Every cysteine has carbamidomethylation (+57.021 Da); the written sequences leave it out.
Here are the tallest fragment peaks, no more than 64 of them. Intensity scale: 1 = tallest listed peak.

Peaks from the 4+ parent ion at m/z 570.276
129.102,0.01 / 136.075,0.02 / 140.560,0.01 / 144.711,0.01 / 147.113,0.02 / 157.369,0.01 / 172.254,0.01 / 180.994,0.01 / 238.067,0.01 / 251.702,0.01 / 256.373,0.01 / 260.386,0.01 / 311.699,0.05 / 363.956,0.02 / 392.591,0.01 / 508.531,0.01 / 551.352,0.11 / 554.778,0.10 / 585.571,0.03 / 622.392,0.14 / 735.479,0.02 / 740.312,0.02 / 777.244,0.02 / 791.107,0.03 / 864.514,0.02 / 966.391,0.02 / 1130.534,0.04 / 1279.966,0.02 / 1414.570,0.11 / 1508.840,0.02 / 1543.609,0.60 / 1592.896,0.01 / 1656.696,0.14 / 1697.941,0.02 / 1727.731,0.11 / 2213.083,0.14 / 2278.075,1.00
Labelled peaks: y1-H2O at 129.102 | imm. Y at 136.075 | y1 at 147.113 | y5²⁺ at 311.699 | y4 at 551.352 | y5 at 622.392 | y6 at 735.479 | y7 at 864.514 | b12 at 1414.570 | b13 at 1543.609 | b14 at 1656.696 | b15 at 1727.731 | precursor at 2278.075
Best candidate: ADLEM[Oxidation]QIESLTEELAYLKK with a calcium ion in place of two protons (+37.947 Da); the site is not settled (low)

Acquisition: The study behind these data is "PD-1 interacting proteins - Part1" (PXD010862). Species of origin: Mus musculus. Recorded for this sample: material: CD4+ effector T cells; extract: Strep-Tactin affinity purification of PD-1 complexes. The proteins were cleaved with trypsin. Recorded on Orbitrap Fusion Lumos. Fragment m/z values are singly charged equivalents where a charge could be assigned, and as recorded otherwise.